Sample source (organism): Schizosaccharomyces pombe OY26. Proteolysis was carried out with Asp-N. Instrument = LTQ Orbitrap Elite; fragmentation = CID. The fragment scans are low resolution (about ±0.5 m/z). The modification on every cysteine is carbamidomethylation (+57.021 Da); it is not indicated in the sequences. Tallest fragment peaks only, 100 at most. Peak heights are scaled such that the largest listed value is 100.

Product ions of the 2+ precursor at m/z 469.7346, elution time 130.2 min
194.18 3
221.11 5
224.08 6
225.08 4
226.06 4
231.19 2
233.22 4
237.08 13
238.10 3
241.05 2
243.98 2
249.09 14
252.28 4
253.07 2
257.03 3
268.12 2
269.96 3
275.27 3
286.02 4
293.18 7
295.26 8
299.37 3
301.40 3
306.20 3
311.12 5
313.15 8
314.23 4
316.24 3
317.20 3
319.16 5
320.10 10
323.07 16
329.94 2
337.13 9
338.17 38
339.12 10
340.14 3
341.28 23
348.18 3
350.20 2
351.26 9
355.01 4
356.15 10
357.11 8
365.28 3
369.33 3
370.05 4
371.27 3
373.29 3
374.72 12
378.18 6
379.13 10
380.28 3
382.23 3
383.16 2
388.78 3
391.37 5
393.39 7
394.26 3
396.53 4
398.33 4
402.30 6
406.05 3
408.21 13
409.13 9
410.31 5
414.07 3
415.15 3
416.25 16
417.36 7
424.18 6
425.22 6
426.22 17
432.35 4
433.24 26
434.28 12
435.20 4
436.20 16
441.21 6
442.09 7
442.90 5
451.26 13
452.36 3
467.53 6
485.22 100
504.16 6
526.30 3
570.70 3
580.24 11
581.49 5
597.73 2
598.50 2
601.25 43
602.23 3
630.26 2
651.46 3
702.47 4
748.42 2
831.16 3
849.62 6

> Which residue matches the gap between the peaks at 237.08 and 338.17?
The residue matching the gap of 101.09 is threonine (T), residue mass 101.05.

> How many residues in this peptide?
The peptide has 9 residues.

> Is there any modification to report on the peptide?
No.

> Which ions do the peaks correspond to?
mz,ion
237.08,y2 +FA
338.17,y3 +T
485.22,y4 +F
601.25,b6
320.10,y3-H2O
748.42,y7-H2O
323.07,b4-H2O
436.20,b5-H2O
313.15,a4
426.22,a5
602.23,b6 M+1

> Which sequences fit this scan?
- DGPALFTFA	99%

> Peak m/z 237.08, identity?
The ion y2 gives the peak at m/z 237.08; it corresponds to the last 2 residues (FA), charge 1+.

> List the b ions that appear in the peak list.
b6.

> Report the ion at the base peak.
The ion at m/z 485.22 is y4, corresponding to the last 4 residues (FTFA), charge 1+.

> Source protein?
Glutamate synthase [NADH] (glt1, Q9C102), residues 401 to 409.